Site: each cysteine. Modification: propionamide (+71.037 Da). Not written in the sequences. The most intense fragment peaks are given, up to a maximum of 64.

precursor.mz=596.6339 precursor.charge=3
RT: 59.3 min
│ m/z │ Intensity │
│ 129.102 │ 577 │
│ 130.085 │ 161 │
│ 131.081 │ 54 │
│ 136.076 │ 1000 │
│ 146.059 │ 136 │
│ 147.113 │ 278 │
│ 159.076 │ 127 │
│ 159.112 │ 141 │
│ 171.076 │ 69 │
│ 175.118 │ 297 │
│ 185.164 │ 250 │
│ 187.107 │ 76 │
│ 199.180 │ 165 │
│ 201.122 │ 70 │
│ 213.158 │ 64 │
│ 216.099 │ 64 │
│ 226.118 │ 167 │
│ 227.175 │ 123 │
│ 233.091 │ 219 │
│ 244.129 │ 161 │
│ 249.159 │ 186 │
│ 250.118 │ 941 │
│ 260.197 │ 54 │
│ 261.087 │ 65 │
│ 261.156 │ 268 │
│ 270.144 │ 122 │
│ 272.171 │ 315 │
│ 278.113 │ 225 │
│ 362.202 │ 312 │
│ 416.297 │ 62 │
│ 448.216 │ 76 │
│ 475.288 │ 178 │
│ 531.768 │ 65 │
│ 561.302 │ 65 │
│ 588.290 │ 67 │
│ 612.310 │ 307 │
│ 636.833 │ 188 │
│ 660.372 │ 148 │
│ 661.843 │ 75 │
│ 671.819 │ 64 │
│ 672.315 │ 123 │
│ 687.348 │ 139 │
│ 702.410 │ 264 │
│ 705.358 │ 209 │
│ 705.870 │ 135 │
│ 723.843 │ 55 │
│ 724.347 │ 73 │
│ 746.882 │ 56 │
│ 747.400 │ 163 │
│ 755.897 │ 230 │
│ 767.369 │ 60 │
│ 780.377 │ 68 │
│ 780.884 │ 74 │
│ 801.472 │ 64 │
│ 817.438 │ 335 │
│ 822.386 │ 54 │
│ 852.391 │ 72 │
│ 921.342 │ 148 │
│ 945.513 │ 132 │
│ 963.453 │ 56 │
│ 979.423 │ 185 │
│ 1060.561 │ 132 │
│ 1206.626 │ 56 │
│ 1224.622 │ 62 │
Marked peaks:
  147.113 y1
  261.156 y2
  131.081 y2²⁺
  362.202 y3
  475.288 y4
  702.410 y6
  817.438 y7
  1060.561 y9
  612.310 y10²⁺
  661.843 y11²⁺
  705.358 y12²⁺
  755.897 y13²⁺
  278.113 b2
  129.102 y1-H2O
  130.085 y1-NH3
  244.129 y2-NH3
  746.882 y13-H2O²⁺
  261.087 b2-NH3
  250.118 a2
  159.112 SV-CO internal
  187.107 SV internal
  199.180 LL-CO internal
  216.099 TN internal
  227.175 LL internal
  136.076 imm Y
Peptide: NYTSVYDKN[Deamidated]NLLTNK
Posterior probability: 95%
Next best: nothing close
Modifications: deamidation on N9 | Error: +3.4 ppm | Matched intensity: 59% | Bond coverage: 11 of 14 | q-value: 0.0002

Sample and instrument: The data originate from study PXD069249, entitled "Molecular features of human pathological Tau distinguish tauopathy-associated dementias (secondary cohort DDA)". The sample under study is from Homo sapiens. Brain homogenised, sarkosyl-insoluble fraction isolated, FASP digestion with trypsin, C18 desalting; nanoLC (120 min gradient, C18) on Q Exactive, label-free DDA with HCD. The digesting enzyme was trypsin. The instrument in this experiment was Q Exactive HF; ions were fragmented by HCD.